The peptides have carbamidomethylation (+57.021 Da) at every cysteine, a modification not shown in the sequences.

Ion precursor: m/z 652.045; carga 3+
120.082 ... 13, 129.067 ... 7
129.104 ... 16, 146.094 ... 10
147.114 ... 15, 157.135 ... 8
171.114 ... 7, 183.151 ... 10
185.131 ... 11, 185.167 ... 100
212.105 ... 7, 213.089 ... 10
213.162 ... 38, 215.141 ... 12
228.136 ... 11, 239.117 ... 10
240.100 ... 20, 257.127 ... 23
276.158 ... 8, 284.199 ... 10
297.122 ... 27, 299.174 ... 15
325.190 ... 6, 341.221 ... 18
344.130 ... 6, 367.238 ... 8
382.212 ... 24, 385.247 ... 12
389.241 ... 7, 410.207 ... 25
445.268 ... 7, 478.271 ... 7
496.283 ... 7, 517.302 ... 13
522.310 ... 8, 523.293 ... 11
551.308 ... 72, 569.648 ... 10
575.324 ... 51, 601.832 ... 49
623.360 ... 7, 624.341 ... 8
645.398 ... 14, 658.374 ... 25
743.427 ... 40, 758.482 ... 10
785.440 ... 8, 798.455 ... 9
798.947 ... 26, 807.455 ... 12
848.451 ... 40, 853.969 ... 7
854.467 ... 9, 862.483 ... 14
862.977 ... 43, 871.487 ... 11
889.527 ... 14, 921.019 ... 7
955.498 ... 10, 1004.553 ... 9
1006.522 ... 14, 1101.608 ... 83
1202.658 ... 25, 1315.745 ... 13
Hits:
1. LVQQGLLTPDMLKQLEK (0.99)
Elemental formula: C87H152N22O26S
Theoretical neutral mass: 1953.0969 Da
Intensity explained: 68%
Backbone bonds with an ion: 15 of 16
Protein match: ATP-dependent RNA helicase SUPV3L1, mitochondrial (SUPV3L1, Q8IYB8)
Position in protein: 737-753
Organism: Homo sapiens
Measured neutral mass: 1953.113 Da
Order not fixed by the main ion series: G5-L6
Ions assigned:
* 129.104 = y1-H2O
* 147.114 = y1
* 171.114 = GL internal
* 185.167 = a2
* 213.089 = PD internal
* 213.162 = b2
* 215.141 = LT internal
* 228.136 = VQ internal
* 257.127 = QQ internal
* 276.158 = y2
* 284.199 = GLL internal
* 299.174 = QGL internal
* 341.221 = b3
* 344.130 = PDM internal
* 385.247 = GLLT internal
* 389.241 = y3
* 445.268 = y7²⁺
* 517.302 = y4
* 551.308 = y9²⁺
* 601.832 = y10²⁺
* 645.398 = y5
* 658.374 = y11²⁺
* 743.427 = y13²⁺
* 758.482 = y6
* 798.455 = y14-H2O²⁺
* 798.947 = y14-NH3²⁺
* 807.455 = y14²⁺
* 862.483 = y15-H2O²⁺
* 862.977 = y15-NH3²⁺
* 871.487 = y15²⁺
* 889.527 = y7
* 921.019 = y16²⁺
* 1004.553 = y8
* 1101.608 = y9
* 1202.658 = y10
* 1315.745 = y11

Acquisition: The biological material was derived from Homo sapiens. For digestion, trypsin was used. Fragmentation = HCD.